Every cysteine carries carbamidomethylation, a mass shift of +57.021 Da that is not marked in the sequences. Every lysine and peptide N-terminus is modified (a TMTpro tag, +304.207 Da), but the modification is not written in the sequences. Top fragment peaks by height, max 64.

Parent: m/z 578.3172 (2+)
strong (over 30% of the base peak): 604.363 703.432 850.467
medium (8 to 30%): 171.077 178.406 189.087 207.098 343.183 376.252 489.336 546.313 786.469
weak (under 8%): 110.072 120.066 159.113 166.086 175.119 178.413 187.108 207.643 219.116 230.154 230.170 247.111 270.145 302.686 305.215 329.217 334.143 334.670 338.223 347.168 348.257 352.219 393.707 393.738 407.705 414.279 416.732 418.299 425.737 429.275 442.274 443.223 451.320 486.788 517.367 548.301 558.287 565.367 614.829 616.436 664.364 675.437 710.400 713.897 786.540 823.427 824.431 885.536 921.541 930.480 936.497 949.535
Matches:
  ALDVM[Oxidation]VST [secure, 99%]
Mods: oxidation on M5
Formula: C43[13C]7H87N9[15N]2O17S
Monoisotopic mass: 1154.6178 Da
Mass error: +1.8 ppm
Bonds covered: 7 of 7
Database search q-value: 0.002
Protein's organism: Homo sapiens
Termini: one end was not made by the enzyme
Assigned peaks: 120.066: y1; 159.113: int VS-CO; 187.108: int VS; 189.087: y2-H2O; 207.098: y2; 219.116: int VM[Oxidation]-CO; 247.111: int VM[Oxidation]; 305.215: whole tag; 334.143: int M[Oxidation]VS; 348.257: a1; 376.252: b1; 489.336: b2; 604.363: b3; 675.437: a4; 703.432: b4; 786.469: b5-CH4SO; 850.467: b5; 885.536: b6-CH4SO; 921.541: a6; 949.535: b6

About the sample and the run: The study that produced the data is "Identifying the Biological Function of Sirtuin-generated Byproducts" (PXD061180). The biological material was derived from Homo sapiens. Recorded for this sample: strain: HCT116; material: cell lysate; extract: soluble fraction after 48-58 °C heat gradient; multiplexed treatments: water control, O-acetyl-ADP-ribose, ADP-ribose, nicotinamide, NAD, AMP (1 mM each). Proteins were proteolysed with trypsin. The mass spectrometer used was Orbitrap Fusion Lumos, with HCD as the fragmentation method.